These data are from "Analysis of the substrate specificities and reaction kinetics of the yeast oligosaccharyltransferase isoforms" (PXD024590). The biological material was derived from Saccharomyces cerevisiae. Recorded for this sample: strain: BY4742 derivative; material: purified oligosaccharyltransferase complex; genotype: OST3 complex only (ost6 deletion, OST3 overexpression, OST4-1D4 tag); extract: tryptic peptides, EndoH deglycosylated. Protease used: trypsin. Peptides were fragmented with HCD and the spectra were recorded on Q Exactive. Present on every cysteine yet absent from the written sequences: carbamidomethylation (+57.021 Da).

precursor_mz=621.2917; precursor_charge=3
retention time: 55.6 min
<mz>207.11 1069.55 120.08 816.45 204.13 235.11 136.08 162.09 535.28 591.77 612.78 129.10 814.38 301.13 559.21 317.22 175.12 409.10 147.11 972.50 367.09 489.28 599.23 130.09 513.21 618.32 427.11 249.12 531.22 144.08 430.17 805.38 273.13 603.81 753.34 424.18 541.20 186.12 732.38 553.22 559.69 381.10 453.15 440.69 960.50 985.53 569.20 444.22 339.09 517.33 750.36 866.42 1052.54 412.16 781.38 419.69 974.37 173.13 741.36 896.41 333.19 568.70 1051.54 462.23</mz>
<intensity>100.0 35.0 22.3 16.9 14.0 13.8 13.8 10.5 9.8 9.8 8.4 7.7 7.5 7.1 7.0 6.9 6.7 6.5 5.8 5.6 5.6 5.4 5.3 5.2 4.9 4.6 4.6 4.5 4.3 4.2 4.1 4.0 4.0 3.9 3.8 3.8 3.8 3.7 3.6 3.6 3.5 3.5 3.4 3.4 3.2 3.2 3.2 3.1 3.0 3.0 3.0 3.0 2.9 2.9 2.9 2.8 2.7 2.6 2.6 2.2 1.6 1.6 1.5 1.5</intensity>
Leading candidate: SFEEYHPPNDESLLGK (prob. 0.99)
PTMs: none
Molecular formula: C83H120N20O29
Mass error: +0.1 ppm
Bond coverage: 8 of 15
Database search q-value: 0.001
Organism: Saccharomyces cerevisiae
Cleavage: one end was not made by the enzyme
What each peak is:
ion	m/z
imm F	120.08
y1-H2O	129.10
y1-NH3	130.09
imm Y	136.08
y1	147.11
y2-H2O	186.12
y2	204.13
a2	207.11
b2	235.11
YH-CO internal	273.13
YH internal	301.13
y3	317.22
EYH-H2O internal	412.16
PPND internal	424.18
EYH internal	430.17
y5	517.33
y10++	535.28
PPNDE internal	553.22
EEYH internal	559.21
y11++	603.81
y14-H2O++	805.38
y14++	814.38
y9	972.50
y10-H2O	1051.54
y10	1069.55